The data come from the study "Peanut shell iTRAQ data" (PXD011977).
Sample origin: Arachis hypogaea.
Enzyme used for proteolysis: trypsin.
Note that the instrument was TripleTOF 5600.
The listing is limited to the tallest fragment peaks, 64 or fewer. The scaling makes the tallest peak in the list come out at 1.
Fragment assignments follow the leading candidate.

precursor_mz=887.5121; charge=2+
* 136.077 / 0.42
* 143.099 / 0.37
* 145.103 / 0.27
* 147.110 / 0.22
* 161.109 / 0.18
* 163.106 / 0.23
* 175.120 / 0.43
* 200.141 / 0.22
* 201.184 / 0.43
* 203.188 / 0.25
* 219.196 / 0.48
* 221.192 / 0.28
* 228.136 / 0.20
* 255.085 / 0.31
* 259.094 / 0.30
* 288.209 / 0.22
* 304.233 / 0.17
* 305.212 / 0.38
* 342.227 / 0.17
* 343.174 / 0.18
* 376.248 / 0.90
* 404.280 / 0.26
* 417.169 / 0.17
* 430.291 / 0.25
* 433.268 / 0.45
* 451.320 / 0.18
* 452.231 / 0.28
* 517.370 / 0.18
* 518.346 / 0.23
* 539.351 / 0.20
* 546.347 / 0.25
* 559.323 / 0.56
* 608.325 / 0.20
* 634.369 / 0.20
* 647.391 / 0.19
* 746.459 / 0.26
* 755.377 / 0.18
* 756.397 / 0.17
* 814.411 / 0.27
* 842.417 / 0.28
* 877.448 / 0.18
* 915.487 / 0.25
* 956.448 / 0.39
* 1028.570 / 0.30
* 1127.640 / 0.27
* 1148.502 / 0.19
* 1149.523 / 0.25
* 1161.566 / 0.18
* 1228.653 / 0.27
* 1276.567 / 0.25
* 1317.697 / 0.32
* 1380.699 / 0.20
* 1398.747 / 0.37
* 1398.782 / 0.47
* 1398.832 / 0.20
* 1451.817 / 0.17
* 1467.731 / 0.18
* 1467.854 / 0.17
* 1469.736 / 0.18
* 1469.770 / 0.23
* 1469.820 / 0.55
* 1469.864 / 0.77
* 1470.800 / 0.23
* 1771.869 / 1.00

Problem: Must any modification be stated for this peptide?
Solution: Yes, an iTRAQ 8-plex tag on the N-terminus.

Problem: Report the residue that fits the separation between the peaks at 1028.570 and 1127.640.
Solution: The separation is 99.070, consistent with valine (V) at residue mass 99.068.

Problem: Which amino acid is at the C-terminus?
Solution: Residue: arginine (R).

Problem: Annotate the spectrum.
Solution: 175.120 = y1 +R; 559.323 = y5; 915.487 = y8 +QID; 1028.570 = y9 +I; 1127.640 = y10 +V; 1398.782 = y13 +GIT; 376.248 = b1 +[+304.2054]-A; 433.268 = b2 +G; 546.347 = b3 +I; 647.391 = b4 +T; 746.459 = b5 +V; 1469.820 = b12-NH3; 305.212 = whole tag

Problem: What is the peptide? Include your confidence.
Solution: [+304.2054]-AGITVIQIDEAALR, 0.99

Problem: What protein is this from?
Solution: 5-methyltetrahydropteroyltriglutamate--homocysteine S-methyltransferase (Ahy_B10g106140, A0A444X9V2), residues 649 to 662; the same sequence is also encoded elsewhere (other genes: 1).